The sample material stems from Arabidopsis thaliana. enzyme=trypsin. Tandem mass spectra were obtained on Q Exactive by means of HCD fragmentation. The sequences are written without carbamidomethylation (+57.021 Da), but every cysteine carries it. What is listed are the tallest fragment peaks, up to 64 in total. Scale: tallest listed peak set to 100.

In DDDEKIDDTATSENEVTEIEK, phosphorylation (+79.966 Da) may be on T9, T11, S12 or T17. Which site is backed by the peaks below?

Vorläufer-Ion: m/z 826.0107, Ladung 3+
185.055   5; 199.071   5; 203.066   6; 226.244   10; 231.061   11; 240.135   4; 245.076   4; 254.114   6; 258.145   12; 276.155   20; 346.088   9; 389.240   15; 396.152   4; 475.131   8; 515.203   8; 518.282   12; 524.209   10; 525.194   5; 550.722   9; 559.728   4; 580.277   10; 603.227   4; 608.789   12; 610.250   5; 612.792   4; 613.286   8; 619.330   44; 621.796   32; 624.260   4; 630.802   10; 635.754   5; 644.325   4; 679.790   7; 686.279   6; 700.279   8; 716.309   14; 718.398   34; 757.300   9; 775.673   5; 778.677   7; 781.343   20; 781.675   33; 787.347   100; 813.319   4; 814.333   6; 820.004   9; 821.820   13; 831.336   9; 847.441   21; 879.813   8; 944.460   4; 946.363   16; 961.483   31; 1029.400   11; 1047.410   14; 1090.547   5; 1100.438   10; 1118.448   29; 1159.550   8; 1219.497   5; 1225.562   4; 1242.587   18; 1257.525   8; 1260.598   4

Modified at S12: DDDEKIDDTATS(ph)ENEVTEIEK. The fragment evidence, b11²⁺ at 610.250, b11 at 1219.497 and y10 at 1257.525, agrees with S12 but not with T11. Supporting ion data: b9²⁺ at 524.209, b9 at 1047.410 and b10 at 1118.448. Fit: S12, not T9. The ion evidence from y5 at 619.330, y6 at 718.398 and y8 at 961.483 matches a modified S12 and not a modification on T17.

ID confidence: 99%
Peak labels: 619.330 -> y5; 718.398 -> y6; 961.483 -> y8; 1118.448 -> b10; 847.441 -> y7; 276.155 -> y2; 946.363 -> b8; 389.240 -> y3; 1047.410 -> b9; 716.309 -> b6; 258.145 -> y2-H2O; 518.282 -> y4; 1029.400 -> b9-H2O; 231.061 -> b2; 630.802 -> y11-H3PO4²⁺; 524.209 -> b9²⁺; 1100.438 -> b10-H2O; 580.277 -> y10-H3PO4²⁺; 820.004 -> prec-H2O³⁺; 831.336 -> b7; 346.088 -> b3; 550.722 -> b10-H2O²⁺; 475.131 -> b4; 515.203 -> b9-H2O²⁺; 1159.550 -> y10-H3PO4; 1257.525 -> y10; 879.813 -> b15²⁺; 679.790 -> y11²⁺; 203.066 -> a2; 814.333 -> y14-H2O²⁺; 1219.497 -> b11; 610.250 -> b11²⁺; 603.227 -> b5; 1260.598 -> y11-H3PO4; 245.076 -> internal DE; 559.728 -> b10²⁺; 813.319 -> b7-H2O; 944.460 -> y8-NH3